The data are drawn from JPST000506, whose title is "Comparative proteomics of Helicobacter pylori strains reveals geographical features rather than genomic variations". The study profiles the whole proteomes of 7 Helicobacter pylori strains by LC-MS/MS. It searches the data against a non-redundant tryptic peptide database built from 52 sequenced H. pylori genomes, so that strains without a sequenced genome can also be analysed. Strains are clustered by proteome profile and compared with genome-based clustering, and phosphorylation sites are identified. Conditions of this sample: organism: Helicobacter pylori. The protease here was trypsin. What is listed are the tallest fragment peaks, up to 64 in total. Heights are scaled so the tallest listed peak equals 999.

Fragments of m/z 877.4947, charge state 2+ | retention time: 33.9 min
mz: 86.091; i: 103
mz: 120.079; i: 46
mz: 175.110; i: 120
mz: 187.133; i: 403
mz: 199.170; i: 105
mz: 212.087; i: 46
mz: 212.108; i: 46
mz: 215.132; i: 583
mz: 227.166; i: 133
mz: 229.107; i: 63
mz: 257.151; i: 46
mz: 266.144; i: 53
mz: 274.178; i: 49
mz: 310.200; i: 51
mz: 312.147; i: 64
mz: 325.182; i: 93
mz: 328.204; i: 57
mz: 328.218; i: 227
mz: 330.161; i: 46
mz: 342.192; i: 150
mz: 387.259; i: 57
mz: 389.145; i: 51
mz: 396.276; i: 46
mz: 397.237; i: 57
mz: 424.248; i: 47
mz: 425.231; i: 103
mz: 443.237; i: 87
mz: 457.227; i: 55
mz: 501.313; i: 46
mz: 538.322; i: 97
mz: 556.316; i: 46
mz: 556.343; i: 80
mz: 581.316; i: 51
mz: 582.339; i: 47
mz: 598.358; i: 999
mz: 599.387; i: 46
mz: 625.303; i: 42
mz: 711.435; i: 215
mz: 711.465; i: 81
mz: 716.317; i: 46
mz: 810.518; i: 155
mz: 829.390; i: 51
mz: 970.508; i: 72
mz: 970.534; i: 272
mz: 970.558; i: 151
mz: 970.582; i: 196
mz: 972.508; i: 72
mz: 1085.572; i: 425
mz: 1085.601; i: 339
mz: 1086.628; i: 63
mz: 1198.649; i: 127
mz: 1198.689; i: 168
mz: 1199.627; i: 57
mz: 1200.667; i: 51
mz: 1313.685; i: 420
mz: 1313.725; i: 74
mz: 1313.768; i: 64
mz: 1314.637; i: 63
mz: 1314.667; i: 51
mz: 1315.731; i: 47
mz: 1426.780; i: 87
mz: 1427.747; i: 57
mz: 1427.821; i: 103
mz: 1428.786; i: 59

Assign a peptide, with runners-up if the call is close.
1. TLLLDIDC[+57.0215]VIPNIVR 99%

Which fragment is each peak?
328.22 b3 | 389.15 internal IDC[+57.0215] | 457.23 internal LDID | 501.31 y4 | 538.32 b5-H2O | 556.34 b5 | 598.36 y5 | 711.47 y6 | 810.52 y7 | 970.56 y8 | 1085.57 y9 | 1198.65 y10 | 1313.69 y11 | 1426.78 y12